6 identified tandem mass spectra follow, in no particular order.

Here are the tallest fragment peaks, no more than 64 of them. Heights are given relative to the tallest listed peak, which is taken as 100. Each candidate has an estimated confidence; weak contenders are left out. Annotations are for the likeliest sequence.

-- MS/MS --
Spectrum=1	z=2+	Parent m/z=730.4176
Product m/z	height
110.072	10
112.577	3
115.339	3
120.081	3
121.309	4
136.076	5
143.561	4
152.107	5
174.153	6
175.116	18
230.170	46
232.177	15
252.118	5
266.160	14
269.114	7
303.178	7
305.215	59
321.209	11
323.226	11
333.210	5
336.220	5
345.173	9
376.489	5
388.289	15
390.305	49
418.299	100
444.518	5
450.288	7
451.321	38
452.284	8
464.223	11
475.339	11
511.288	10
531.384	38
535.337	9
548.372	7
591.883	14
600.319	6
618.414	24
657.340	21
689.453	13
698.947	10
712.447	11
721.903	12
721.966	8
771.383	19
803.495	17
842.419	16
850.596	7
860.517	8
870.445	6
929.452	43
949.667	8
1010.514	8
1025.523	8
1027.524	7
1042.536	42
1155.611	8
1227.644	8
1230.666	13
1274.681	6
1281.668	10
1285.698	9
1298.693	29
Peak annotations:
y1	451.321
y2	600.319
y3	657.340
y4	771.383
y5	842.419
y6	929.452
y7	1042.536
b1	418.299
b2	531.384
b3	618.414
b4	689.453
b5	803.495
b6	860.517
a1	390.305
precursor-17^2+	721.903
tag ion	305.215
Interpretation: [+304.2071]-IISANGC[+45.9877]K[+304.2071]
Est. probability: 0.90
Protein: Sodium/potassium-transporting ATPase subunit alpha-1 (Atp1a1, Q8VDN2)
Species: Mus musculus
Observed mass: 1458.821 Da

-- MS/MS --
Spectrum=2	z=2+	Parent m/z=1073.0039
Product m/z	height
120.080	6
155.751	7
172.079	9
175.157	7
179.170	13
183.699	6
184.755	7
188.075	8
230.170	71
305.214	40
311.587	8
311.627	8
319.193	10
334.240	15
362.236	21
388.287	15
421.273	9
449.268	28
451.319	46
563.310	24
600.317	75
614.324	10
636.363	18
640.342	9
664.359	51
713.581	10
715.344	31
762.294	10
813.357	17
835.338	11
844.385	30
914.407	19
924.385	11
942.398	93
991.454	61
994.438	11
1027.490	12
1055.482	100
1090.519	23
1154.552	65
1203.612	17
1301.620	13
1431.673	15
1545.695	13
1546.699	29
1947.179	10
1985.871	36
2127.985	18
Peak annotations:
y1	451.319
y2	600.317
y3	715.344
y4	844.385
y5	991.454
y6	1090.519
y7	1203.612
b1	362.236
b2	449.268
b3	563.310
b4	664.359
b5	813.357
b6	942.398
b7	1055.482
b8	1154.552
b9	1301.620
b11	1545.695
b6-18	924.385
a1	334.240
a2	421.273
a4	636.363
a6	914.407
a7	1027.490
Imm-F	120.080
tag ion	305.214
Interpretation: [+304.2071]-GSNTC[+45.9877]ELVFEDC[+45.9877]K[+304.2071]
Est. probability: 0.90
Protein: Isovaleryl-CoA dehydrogenase, mitochondrial (Ivd, Q9JHI5)
Species: Mus musculus
Observed mass: 2143.993 Da

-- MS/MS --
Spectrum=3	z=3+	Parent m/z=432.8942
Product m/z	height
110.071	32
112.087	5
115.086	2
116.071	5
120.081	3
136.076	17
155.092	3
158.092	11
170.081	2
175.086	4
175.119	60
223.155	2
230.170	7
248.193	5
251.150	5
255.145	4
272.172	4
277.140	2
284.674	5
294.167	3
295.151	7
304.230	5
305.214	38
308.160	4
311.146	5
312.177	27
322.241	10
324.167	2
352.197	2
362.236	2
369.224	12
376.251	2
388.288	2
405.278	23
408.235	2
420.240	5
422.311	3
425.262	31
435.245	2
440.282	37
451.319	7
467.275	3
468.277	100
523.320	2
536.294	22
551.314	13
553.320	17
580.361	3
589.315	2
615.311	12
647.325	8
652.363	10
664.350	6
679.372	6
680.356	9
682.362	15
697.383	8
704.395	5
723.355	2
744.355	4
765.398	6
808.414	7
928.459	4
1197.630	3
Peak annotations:
y1	175.119
y2	312.177
y3	425.262
y4	553.320
y5	682.362
b1	468.277
b2	615.311
b3	744.355
y1-17	158.092
y2-18	294.167
y2-17	295.151
y3-17	408.235
y4-17	536.294
y5-18	664.350
y6-64	765.398
b2-64	551.314
b3-64	680.356
b4-64	808.414
a1	440.282
internal LH-28	223.155
internal LH	251.150
Imm-H	110.071
Imm-R-17	112.087
Imm-Y	136.076
tag ion	305.214
Interpretation: [TMTpro]-YM[Oxidation]EQLHR
Est. probability: 0.99
Explained intensity: 72%
Protein: Ubiquitin carboxyl-terminal hydrolase 46 (Usp46, P62069)
Species: Mus musculus
Observed mass: 1295.661 Da

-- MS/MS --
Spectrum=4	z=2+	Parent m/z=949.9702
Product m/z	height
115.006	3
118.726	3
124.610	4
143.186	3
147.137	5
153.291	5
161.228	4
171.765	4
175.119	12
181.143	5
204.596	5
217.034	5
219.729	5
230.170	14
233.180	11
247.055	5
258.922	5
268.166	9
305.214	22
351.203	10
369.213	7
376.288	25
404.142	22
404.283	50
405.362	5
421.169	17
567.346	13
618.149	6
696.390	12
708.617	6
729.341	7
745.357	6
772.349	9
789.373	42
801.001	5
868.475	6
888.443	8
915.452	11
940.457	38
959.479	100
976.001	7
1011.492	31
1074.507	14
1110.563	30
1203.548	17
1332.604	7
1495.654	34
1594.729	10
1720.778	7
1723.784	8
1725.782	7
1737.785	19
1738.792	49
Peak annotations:
y1	175.119
y3	421.169
y7	789.373
y8	888.443
y9	959.479
y10	1074.507
y11	1203.548
y13	1495.654
b1	404.283
b2	567.346
b3	696.390
b5	940.457
b6	1011.492
b7	1110.563
y3-17	404.142
y7-17	772.349
a1	376.288
internal PC[+45.9877]	247.055
internal AVP	268.166
internal PGLT	369.213
tag ion	305.214
Interpretation: [+304.2071]-VYEEDAVPGLTPC[+45.9877]R
Est. probability: 0.90
Protein: Cytochrome b-c1 complex subunit 1, mitochondrial (Uqcrc1, Q9CZ13)
Species: Mus musculus
Observed mass: 1897.926 Da

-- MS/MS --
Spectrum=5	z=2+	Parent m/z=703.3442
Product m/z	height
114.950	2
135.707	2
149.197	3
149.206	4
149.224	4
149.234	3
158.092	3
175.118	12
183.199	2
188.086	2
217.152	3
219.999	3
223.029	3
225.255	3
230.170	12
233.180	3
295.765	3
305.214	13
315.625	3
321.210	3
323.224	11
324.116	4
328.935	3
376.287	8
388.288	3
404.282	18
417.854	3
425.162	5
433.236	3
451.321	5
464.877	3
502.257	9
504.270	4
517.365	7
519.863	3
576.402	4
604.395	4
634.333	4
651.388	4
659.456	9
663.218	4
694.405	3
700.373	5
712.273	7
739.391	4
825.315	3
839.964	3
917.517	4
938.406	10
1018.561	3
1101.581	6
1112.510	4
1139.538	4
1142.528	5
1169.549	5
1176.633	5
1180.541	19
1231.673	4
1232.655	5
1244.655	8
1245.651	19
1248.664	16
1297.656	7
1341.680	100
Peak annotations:
y1	175.118
y2	324.116
y3	425.162
b1	404.282
b2	517.365
b3	604.395
y1-17	158.092
y7-64	825.315
y8-64	938.406
a1	376.287
a3	576.402
tag ion	305.214
Interpretation: [+304.2071]-VLSM[+15.9949]TETC[+45.9877]R
Est. probability: 0.90
Observed mass: 1404.674 Da

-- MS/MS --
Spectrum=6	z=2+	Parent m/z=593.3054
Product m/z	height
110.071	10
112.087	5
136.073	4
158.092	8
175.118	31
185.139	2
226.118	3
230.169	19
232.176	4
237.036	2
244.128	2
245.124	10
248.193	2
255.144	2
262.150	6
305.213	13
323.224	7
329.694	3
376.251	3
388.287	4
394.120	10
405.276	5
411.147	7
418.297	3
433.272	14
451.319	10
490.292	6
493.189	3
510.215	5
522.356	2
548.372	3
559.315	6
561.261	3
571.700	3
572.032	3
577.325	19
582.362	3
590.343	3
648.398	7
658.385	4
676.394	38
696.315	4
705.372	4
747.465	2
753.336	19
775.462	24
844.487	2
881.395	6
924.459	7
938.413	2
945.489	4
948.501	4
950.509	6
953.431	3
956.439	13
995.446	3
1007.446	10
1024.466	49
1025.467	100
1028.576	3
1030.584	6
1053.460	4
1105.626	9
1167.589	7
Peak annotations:
y1	175.118
y2	262.150
y3	411.147
y4	510.215
y6	696.315
y7	753.336
b1	433.272
b2	490.292
b3	577.325
b4	676.394
b5	775.462
b6	924.459
y1-17	158.092
y2-17	245.124
y3-17	394.120
y4-17	493.189
b3-18	559.315
b4-18	658.385
a1	405.276
a4	648.398
a5	747.465
internal GSV-18	226.118
internal GSV	244.128
Imm-R-17	112.087
tag ion	305.213
Interpretation: [+304.2071]-QGSVVC[+45.9877]SR
Est. probability: 0.90
Protein: FERM domain-containing protein 8 (Frmd8, Q3UFK8)
Species: Mus musculus
Observed mass: 1184.596 Da

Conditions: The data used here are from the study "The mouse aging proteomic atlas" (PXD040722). Sample from Mus musculus. Proteolysis was carried out with trypsin. The instrument in this experiment was Orbitrap Fusion Lumos.